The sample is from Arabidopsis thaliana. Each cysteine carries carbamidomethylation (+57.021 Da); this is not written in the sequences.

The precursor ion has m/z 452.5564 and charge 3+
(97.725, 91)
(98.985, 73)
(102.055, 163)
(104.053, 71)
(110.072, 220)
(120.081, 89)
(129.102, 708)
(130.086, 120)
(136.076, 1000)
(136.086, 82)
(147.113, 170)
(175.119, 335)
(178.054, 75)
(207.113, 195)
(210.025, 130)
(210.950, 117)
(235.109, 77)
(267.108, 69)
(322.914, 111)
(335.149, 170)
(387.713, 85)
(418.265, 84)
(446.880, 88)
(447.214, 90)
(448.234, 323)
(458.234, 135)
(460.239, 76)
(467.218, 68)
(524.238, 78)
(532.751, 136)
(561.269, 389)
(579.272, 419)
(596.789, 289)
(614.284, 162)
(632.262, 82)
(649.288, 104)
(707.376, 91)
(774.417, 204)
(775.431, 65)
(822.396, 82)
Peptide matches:
* KYNQDKMICR [0.99]
Molecular formula: C56H94N18O17S2 | Monoisotopic mass: 1354.6486 Da | Bonds covered: 8 of 9
Marked peaks:
(97.725, 91) <?>
(98.985, 73) <?>
(102.055, 163) <?>
(104.053, 71) <imm M>
(110.072, 220) <?>
(120.081, 89) <?>
(129.102, 708) <?>
(130.086, 120) <?>
(136.076, 1000) <imm Y>
(136.086, 82) <?>
(147.113, 170) <?>
(175.119, 335) <y1>
(178.054, 75) <?>
(207.113, 195) <?>
(210.025, 130) <?>
(210.950, 117) <?>
(235.109, 77) <?>
(267.108, 69) <?>
(322.914, 111) <?>
(335.149, 170) <y2>
(387.713, 85) <?>
(418.265, 84) <?>
(446.880, 88) <p-NH3^3>
(447.214, 90) <p-NH3^3 13C>
(448.234, 323) <y3>
(458.234, 135) <?>
(460.239, 76) <?>
(467.218, 68) <y7-NH3^2>
(524.238, 78) <y8-NH3^2>
(532.751, 136) <y8^2>
(561.269, 389) <y4-H2O>
(579.272, 419) <y4>
(596.789, 289) <?>
(614.284, 162) <y9^2>
(632.262, 82) <b5-NH3>
(649.288, 104) <b5>
(707.376, 91) <y5>
(774.417, 204) <?>
(775.431, 65) <?>
(822.396, 82) <y6>